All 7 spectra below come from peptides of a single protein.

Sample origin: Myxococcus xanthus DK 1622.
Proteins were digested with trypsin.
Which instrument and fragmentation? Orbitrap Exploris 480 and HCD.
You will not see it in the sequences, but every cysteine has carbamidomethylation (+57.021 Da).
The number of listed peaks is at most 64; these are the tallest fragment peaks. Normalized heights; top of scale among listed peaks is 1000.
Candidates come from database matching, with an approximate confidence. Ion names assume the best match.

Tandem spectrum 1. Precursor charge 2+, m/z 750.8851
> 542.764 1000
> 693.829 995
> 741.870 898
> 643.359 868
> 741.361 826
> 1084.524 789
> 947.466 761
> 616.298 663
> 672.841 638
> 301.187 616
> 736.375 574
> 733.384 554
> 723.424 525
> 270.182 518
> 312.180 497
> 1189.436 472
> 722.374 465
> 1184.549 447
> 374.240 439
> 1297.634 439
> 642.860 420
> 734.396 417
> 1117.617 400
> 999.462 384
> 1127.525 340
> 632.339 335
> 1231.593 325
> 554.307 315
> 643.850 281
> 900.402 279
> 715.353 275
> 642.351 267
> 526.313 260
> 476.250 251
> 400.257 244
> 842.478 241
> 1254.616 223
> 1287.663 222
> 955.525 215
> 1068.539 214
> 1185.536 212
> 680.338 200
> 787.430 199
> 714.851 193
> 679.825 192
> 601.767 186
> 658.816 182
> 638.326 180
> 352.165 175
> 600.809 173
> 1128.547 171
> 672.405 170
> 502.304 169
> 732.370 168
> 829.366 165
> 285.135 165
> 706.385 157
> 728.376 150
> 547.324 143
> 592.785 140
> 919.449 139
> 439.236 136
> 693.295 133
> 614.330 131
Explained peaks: 542.764: y10^2, 741.870: p-H2O^2, 1084.524: y10, 947.466: y9, 616.298: y11^2, 672.841: y12^2, 270.182: b3, 722.374: y13^2, 1184.549: b11, 374.240: y4, 1297.634: b12, 999.462: b9, 1127.525: b10, 1231.593: y11, 554.307: b5, 900.402: b8, 526.313: a5, 787.430: y8, 672.405: y7, 502.304: y5, 829.366: b7, 285.135: internal FH, 592.785: b11^2
Candidate: GVLFHCDAVQGIGK [near certain]

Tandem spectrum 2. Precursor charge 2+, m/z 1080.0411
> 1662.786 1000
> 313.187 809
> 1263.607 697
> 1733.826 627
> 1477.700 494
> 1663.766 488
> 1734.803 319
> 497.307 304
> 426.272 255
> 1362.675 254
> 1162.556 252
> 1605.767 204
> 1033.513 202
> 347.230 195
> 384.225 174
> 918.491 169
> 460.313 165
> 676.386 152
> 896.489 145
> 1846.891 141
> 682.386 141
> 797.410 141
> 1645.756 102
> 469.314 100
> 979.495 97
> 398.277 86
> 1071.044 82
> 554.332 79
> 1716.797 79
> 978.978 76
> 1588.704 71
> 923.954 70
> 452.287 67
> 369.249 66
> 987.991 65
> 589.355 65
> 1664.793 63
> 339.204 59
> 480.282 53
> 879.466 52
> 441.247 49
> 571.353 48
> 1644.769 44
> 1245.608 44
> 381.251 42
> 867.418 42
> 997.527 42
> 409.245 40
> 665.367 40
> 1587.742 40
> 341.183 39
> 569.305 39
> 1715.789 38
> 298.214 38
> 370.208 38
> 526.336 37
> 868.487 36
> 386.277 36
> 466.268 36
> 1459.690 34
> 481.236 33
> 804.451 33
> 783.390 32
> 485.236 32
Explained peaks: 1662.786: y15, 313.187: b3, 1263.607: y11, 1733.826: y16, 1477.700: y13, 497.307: b5, 426.272: b4, 1362.675: y12, 1162.556: y10, 1605.767: y14, 1033.513: y9, 347.230: y3, 384.225: internal AQLA, 918.491: y8, 460.313: y4, 676.386: y6, 896.489: b9, 1846.891: y17, 682.386: b7, 797.410: b8, 1645.756: y15-NH3, 469.314: a5, 398.277: a4, 1071.044: p-H2O^2, 554.332: b6, 1716.797: y16-NH3, 978.978: y18-H2O^2, 923.954: y17^2, 987.991: y18^2, 589.355: y5, 480.282: b5-NH3, 879.466: b9-NH3, 571.353: y5-H2O, 1644.769: y15-H2O, 1245.608: y11-H2O, 867.418: y16^2, 997.527: b10, 409.245: b4-NH3, 665.367: b7-NH3, 1587.742: y14-H2O, 1715.789: y16-H2O, 370.208: internal QLAG, 526.336: a6, 868.487: a9, 1459.690: y13-H2O, 804.451: y7
Candidate: LAQLAGQDVTEDNQSELLSK [near certain]

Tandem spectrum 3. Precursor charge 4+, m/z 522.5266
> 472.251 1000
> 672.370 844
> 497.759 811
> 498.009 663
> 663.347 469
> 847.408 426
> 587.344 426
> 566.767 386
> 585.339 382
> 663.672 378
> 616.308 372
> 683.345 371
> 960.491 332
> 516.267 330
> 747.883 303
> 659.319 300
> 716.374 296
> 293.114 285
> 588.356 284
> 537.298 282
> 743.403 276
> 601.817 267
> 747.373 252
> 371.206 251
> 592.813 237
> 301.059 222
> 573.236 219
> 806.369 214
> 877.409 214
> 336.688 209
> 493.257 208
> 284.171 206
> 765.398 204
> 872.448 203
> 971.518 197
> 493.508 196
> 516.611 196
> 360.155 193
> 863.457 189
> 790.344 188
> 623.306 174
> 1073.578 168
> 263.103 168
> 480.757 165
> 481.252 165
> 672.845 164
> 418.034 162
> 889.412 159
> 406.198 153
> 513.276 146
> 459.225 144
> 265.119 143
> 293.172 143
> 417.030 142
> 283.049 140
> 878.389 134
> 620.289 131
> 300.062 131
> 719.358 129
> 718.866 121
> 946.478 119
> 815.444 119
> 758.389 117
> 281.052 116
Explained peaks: 472.251: y4, 672.370: y6, 497.759: y18^4, 498.009: y18^4+i, 663.347: y18^3, 585.339: y5, 616.308: b11^2, 743.403: y7, 371.206: y3, 336.688: y6^2, 284.171: y2, 765.398: y14^2, 872.448: y16^2, 971.518: y9, 360.155: internal PFD, 863.457: y16-H2O^2, 672.845: b12^2, 889.412: b8, 459.225: b4, 293.172: y5^2
Candidate: VPFDVEAMKVDLASITSHK [near certain]

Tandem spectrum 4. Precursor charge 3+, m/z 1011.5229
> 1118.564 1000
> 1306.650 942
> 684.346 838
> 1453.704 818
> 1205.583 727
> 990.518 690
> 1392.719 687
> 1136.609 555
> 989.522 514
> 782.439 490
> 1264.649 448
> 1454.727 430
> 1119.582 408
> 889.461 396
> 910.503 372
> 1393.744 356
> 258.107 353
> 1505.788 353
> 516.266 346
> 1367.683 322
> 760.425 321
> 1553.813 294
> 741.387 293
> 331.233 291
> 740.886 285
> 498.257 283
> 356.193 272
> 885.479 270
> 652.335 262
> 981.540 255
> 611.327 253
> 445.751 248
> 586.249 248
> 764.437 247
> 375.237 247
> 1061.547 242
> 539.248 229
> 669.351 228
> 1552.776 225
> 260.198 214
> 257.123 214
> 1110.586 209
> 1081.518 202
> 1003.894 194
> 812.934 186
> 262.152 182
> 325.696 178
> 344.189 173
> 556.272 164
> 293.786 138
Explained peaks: 1118.564: y11, 1306.650: y13, 1453.704: y14, 1205.583: y12, 990.518: y9, 782.439: b7, 889.461: y8, 910.503: b9, 258.107: internal EQ, 1367.683: b13, 760.425: y7, 331.233: y3, 356.193: b3, 652.335: b6-NH3, 981.540: b10, 764.437: b7-H2O, 1061.547: y10, 539.248: b5-NH3, 669.351: b6, 1552.776: y15, 260.198: y2, 257.123: b2, 1110.586: b11, 556.272: b5
Candidate: QQVAELIGAAEQEIVFTSGATESDNLAIK [near certain]
Probably co-isolated: TATELIQQFGDVETLLSR, charge 2, m/z 1011.03; its peaks: 262.152: y2, 375.237: y3, 516.266: b5, 989.522: y9, 1264.649: y11, 1392.719: y12, 1505.788: y13

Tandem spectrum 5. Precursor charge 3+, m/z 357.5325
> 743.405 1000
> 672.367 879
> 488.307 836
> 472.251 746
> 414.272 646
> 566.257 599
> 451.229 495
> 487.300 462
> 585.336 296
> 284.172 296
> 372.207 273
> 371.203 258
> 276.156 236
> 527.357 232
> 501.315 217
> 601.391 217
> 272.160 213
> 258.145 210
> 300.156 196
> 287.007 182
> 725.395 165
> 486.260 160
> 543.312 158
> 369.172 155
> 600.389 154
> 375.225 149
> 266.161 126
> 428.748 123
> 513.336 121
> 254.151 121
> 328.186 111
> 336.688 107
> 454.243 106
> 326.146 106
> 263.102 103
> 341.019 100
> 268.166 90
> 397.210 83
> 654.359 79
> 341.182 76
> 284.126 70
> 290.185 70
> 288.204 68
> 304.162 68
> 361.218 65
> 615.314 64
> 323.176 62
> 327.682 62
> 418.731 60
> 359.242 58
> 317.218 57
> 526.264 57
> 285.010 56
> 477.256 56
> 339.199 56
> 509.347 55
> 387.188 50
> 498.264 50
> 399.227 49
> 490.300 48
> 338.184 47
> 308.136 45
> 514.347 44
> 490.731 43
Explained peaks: 743.405: y7, 672.367: y6, 472.251: y4, 585.336: y5, 284.172: y2, 372.207: y7^2, 371.203: y3, 272.160: internal LAS, 300.156: internal DLA, 725.395: y7-H2O, 486.260: b5, 266.161: y2-H2O, 428.748: y8^2, 254.151: internal LAS-H2O, 328.186: b3, 336.688: y6^2, 454.243: y4-H2O, 326.146: internal TSH, 654.359: y6-H2O, 327.682: y6-H2O^2, 477.256: y9-H2O^2, 387.188: internal DLAS, 399.227: b4, 308.136: internal TSH-H2O
Candidate: VDLASITSHK [near certain]

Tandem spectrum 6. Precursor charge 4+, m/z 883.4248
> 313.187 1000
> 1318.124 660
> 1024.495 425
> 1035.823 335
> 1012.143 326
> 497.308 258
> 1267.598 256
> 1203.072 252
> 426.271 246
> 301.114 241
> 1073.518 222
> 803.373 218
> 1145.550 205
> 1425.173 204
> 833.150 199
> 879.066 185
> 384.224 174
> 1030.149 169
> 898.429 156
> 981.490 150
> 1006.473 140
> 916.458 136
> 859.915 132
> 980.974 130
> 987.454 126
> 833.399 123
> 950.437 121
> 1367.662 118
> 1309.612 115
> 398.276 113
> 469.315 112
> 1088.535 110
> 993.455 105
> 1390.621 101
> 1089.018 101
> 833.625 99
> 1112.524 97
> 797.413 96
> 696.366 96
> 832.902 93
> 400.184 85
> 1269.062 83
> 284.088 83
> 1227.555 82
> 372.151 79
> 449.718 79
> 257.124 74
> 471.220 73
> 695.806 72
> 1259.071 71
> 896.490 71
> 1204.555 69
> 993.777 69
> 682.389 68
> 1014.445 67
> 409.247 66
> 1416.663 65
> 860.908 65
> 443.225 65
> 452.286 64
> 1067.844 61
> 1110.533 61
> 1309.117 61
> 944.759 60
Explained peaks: 313.187: b3, 1318.124: y22^2, 1024.495: y17^2, 1035.823: y27^3, 1012.143: y26^3, 497.308: b5, 1267.598: y21^2, 1203.072: y20^2, 426.271: b4, 301.114: internal GQD, 1073.518: y28^3, 803.373: y13^2, 1145.550: y19^2, 1425.173: y24^2, 879.066: y22^3, 384.224: internal AQLA, 898.429: y7, 916.458: y15^2, 859.915: y14^2, 980.974: y16^2, 950.437: y24^3, 1367.662: y23^2, 1309.612: y22-NH3^2, 398.276: a4, 469.315: a5, 1088.535: y18^2, 1390.621: y11, 1112.524: y9, 797.413: b8, 696.366: y5, 400.184: internal GQDV, 1227.555: y10, 372.151: internal AGQD, 449.718: y7^2, 257.124: internal AGQ, 695.806: y11^2, 1259.071: y21-NH3^2, 896.490: b9, 682.389: b7, 409.247: b4-NH3, 1416.663: y24-NH3^2, 1309.117: y22-H2O^2
Candidate: LAQLAGQDVTEDNQSELLSKYDVDSDETYRK [near certain]

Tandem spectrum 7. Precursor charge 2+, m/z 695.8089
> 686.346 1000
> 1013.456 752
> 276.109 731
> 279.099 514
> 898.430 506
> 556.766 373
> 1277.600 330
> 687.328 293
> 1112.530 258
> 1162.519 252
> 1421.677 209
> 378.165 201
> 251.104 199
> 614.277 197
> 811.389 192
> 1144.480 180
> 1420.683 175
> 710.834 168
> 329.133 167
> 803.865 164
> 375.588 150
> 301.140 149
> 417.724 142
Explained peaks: 1013.456: y8, 279.099: b2, 898.430: y7, 556.766: y9^2, 1112.530: y9, 378.165: b3, 251.104: a2, 614.277: y10^2, 811.389: y6
Candidate: YDVDSDETYRK [near certain]

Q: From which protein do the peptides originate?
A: Cysteine desulfurase IscS (iscS, Q1D2G6).

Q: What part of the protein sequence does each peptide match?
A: QQVAELIGAAEQEIVFTSGATESDNLAIK (59-87), LAQLAGQDVTEDNQSELLSK (133-152), LAQLAGQDVTEDNQSELLSKYDVDSDETYRK (133-163), YDVDSDETYRK (153-163), GVLFHCDAVQGIGK (227-240), VPFDVEAMKVDLASITSHK (241-259), VDLASITSHK (250-259).

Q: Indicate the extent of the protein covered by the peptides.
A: Of the 458 residues in the protein, the peptides cover 93, or 20%.